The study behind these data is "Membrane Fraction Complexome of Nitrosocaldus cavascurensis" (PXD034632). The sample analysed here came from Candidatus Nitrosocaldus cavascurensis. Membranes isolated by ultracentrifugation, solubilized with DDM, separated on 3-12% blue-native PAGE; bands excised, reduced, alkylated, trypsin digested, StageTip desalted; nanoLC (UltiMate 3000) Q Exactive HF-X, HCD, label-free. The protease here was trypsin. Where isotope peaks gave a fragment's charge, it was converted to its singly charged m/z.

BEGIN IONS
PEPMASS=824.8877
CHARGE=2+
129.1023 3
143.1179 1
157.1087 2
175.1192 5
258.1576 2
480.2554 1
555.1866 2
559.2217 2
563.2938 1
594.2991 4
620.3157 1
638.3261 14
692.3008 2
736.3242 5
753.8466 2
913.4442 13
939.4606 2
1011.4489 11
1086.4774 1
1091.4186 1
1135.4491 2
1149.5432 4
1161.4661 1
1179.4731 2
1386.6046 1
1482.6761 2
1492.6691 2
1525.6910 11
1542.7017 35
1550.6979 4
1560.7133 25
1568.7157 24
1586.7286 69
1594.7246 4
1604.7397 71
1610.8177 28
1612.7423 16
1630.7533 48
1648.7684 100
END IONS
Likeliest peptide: VKIEYAGPDGTFGTR with a calcium ion in place of two protons (+37.947 Da) (unlocalised)
Probability: 40%
Other possibilities: other (60%)
Observed mass: 1647.761 Da
Marked peaks:
ion	m/z
precursor	1648.7684
y6	638.3261
b9	1011.4489
y7-NH3	736.3242
y1	175.1192
y2-H2O	258.1576
y1-H2O	157.1087
y5-H2O	563.2938
y6-H2O	620.3157
y4	480.2554